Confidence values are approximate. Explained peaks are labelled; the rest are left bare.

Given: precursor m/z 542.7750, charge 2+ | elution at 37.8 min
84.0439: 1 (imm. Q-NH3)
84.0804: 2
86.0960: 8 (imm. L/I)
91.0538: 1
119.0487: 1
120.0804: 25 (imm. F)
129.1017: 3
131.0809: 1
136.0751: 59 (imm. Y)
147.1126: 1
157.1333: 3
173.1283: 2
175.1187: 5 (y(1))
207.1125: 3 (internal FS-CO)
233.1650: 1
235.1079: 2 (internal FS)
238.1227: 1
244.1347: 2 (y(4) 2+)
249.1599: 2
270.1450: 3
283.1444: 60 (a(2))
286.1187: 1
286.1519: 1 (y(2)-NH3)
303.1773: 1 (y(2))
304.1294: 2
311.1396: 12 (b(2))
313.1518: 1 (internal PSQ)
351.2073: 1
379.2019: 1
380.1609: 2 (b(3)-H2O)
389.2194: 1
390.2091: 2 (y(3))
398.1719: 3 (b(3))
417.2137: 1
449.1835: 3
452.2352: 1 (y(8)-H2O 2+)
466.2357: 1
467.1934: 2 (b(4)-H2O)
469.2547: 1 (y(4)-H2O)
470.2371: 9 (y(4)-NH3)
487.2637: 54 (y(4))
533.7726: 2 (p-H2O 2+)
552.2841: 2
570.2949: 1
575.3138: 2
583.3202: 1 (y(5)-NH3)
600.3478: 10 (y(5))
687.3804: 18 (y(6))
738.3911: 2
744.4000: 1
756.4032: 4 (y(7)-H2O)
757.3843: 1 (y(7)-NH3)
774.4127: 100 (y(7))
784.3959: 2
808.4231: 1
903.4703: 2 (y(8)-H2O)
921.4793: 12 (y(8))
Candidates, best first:
  YFSSLPSQR 99%
Mods: none
Elemental formula: C49H73N13O15
Calculated mass: 1083.5349 Da
Share of listed intensity explained: 90%
Bonds covered: 8 of 8
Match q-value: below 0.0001

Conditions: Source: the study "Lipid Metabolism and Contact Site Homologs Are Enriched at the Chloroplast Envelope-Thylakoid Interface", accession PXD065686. The sample was obtained from Lathyrus oleraceus. Recorded for this sample: material: chloroplast membrane fraction; extract: sucrose gradient membrane fraction, in-gel tryptic digest. Proteolysis was carried out with trypsin. Instrument = Orbitrap Eclipse.